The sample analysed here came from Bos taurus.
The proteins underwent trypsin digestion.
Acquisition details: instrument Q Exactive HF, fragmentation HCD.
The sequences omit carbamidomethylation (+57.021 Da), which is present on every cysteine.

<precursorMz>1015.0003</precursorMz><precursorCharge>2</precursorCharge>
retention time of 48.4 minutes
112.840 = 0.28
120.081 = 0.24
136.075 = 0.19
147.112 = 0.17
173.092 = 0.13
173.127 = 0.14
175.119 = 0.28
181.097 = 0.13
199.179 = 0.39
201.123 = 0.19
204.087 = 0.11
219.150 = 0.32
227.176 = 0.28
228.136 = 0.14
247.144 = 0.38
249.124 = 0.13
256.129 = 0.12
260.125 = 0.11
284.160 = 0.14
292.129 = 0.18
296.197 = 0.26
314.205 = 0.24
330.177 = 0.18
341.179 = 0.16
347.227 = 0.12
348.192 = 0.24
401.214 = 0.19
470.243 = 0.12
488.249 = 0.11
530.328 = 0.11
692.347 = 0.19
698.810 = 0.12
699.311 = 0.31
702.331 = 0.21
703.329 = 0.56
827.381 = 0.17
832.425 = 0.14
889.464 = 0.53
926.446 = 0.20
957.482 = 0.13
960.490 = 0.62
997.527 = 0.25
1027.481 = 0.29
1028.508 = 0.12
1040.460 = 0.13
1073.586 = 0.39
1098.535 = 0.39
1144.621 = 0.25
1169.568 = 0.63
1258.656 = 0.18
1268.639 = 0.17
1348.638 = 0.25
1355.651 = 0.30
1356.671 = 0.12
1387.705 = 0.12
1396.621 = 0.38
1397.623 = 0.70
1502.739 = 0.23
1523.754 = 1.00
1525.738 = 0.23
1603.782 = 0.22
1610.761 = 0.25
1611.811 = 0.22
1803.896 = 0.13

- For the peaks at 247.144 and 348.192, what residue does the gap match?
  The peaks are 101.048 apart, matching threonine (T) with residue mass 101.048.

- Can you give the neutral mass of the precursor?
  (m/z − 1.00728) × 2 = 2027.986 Da.

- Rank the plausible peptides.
  VFTASPASVAATSFSEDTLK
Conf.: 90%

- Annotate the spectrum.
  120.081 → imm(F)
147.112 → y1
219.150 → a2
247.144 → b2
256.129 → internal ASP
260.125 → internal TAS
330.177 → b3-H2O
348.192 → b3
401.214 → b4-H2O
488.249 → b5-H2O
692.347 → y6
832.425 → y17-H2O++
926.446 → y8
1027.481 → y9
1098.535 → y10
1169.568 → y11
1268.639 → y12
1355.651 → y13
1523.754 → y15
Looks chimeric with: LISLTDENALAGNEELTVK, 2+, precursor 1015.54. Ions: b2 227.176, b3 314.205, y3 347.227, y8 889.464, y10 1073.586, y11 1144.621, y12 1258.656, y13 1387.705, y14 1502.739, y15 1603.782, y17 1803.896